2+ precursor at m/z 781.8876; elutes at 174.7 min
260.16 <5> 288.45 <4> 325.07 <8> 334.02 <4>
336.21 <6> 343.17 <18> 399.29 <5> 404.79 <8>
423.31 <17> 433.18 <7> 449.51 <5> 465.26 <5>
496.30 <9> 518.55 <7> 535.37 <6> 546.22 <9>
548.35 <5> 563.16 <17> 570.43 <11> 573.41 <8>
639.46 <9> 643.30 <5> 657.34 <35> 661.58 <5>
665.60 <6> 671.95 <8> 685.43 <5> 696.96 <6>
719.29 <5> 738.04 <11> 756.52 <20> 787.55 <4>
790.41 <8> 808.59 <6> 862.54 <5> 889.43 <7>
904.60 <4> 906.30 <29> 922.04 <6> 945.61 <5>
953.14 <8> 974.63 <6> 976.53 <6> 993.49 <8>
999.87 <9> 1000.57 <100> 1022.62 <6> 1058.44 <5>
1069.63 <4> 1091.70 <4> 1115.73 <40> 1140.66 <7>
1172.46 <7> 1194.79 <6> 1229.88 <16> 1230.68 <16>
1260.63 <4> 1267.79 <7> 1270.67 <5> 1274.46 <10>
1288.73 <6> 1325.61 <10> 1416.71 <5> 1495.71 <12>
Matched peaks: 423.31 is y3, 570.43 is y4, 657.34 is y5, 756.52 is y6, 1000.57 is y8, 1115.73 is y9, 1229.88 is y10, 671.95 is y11 2+, 563.16 is b5, 906.30 is b8, 993.49 is b9, 1140.66 is b10, 1416.71 is b12, 639.46 is y5-H2O, 1325.61 is y11-NH3, 546.22 is b5-NH3, 643.30 is b6-NH3, 790.41 is b7-NH3, 889.43 is b8-NH3, 976.53 is b9-NH3, 1270.67 is b11-NH3, 535.37 is a5, 1230.68 is y10 13C
Interpretation: GYLNDPFVSFFEK - confident
PTMs: none
Error: +9.8 ppm
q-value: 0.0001
Protein: Leucine carboxyl methyltransferase 1 (CGC20_29870, A0A3Q8IGT9)
Protein's organism: Leishmania donovani
Measured neutral mass: 1561.761 Da

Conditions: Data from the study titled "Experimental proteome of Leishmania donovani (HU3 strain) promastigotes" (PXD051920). organism=Leishmania donovani. Experimental condition: strain: HU3; material: promastigote cells; time: mid-logarithmic growth phase; medium: RPMI with 10% fetal bovine serum and hemin. Digestion was done with trypsin. Source instrument: LTQ Orbitrap Velos. Expect fragment mass errors of up to 0.5 m/z.